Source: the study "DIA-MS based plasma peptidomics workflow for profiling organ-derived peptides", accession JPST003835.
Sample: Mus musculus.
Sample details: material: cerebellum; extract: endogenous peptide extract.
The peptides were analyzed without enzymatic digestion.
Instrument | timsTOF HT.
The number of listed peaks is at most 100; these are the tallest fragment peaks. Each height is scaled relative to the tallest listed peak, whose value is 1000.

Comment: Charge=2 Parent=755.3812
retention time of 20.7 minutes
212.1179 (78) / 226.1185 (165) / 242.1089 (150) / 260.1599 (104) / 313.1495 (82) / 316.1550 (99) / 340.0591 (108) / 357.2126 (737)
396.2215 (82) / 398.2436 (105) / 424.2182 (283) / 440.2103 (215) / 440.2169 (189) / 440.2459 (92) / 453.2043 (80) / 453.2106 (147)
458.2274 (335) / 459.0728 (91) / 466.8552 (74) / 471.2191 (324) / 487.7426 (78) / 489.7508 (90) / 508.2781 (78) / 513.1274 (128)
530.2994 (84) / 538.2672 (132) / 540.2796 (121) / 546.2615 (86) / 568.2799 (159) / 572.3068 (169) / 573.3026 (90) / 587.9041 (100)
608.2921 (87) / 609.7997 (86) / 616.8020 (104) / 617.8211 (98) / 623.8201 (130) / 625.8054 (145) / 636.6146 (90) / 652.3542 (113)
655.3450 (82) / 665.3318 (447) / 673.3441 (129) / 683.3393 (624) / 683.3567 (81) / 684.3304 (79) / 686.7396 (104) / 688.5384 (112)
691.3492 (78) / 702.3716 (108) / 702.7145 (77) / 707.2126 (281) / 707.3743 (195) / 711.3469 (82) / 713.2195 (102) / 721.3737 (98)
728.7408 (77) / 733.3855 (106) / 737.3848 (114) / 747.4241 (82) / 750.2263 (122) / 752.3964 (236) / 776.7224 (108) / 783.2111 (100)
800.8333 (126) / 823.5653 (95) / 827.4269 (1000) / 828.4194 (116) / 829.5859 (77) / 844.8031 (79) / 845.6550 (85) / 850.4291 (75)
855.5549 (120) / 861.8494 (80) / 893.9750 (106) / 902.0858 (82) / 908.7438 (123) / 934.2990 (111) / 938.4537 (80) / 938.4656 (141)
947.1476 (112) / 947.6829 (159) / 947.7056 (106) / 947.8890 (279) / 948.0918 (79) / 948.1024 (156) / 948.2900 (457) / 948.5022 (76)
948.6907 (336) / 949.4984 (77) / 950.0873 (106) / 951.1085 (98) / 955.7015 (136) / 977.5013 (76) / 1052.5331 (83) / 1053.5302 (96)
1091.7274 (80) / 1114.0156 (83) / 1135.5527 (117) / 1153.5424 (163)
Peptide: STAPTPQPGTGGTPLAG [probable]
Theoretical neutral mass: 1508.7471 Da
Error: +0.5 ppm
Intensity explained: 36%
Observed mass: 1508.748 Da
Residues whose order the peaks leave open: S1-T5, P6-Q7, P8-G9, G11-T13, L15-G17
Fragment annotation: b3-H2O (242.1089); y3 (260.1599); int PGTG (313.1495); y4 (357.2126); int PTPQ (424.2182); b5-H2O (440.2169); y5-H2O (440.2459); b5 (458.2274); int PGTGGT (471.2191); y7 (572.3068); y8-H2O (655.3450); b7-H2O (665.3318); y8 (673.3441); b7 (683.3393); y10 (827.4269); b10 (938.4537); y12 (1052.5331); y12 iso1 (1053.5302); b13-H2O (1135.5527); b13 (1153.5424)